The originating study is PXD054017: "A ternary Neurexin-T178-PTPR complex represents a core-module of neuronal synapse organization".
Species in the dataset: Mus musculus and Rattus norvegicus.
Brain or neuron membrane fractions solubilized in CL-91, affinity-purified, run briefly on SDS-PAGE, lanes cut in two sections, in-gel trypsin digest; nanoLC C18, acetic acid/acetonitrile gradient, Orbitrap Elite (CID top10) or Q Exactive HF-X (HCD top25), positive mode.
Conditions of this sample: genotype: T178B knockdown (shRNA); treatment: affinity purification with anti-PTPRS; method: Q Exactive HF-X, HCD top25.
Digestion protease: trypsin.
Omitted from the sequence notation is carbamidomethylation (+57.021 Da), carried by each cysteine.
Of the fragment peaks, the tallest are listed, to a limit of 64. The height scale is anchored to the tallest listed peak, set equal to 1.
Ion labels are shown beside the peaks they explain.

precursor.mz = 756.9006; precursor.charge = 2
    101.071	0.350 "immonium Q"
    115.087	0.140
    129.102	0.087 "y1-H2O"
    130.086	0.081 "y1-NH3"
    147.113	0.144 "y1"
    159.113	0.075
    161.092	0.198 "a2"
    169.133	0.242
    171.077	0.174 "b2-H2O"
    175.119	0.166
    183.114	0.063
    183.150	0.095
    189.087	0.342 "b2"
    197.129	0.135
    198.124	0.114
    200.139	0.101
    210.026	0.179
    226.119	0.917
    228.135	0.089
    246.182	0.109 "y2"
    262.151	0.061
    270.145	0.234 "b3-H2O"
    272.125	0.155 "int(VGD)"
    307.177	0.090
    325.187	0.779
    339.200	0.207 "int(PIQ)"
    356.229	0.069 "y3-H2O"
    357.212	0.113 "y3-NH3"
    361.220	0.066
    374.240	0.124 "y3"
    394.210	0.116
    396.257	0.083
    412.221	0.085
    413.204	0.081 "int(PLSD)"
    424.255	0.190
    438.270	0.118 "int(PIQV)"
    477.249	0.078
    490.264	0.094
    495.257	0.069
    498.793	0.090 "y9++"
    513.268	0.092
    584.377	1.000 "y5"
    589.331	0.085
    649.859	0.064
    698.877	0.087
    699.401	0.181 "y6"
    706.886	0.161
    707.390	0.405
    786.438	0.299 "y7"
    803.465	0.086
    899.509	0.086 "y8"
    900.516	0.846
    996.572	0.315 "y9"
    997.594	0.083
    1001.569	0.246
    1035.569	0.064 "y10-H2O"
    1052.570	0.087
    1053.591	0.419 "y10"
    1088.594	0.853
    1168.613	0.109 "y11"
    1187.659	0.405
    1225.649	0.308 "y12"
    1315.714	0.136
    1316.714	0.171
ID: TSVGDGPLSDPIQVK (very high, 99%)
PTMs: none | Formula: C65H109N17O24 | Calculated monoisotopic mass: 1511.7831 Da | Mass error: +2.3 ppm | Share of listed intensity explained: 41% | Backbone bonds with an ion: 12 of 14 | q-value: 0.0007 | Neutral mass: 1511.787 Da | Termini: one end was not made by the enzyme | Residues whose order the peaks leave open: T1-S2, P11-I12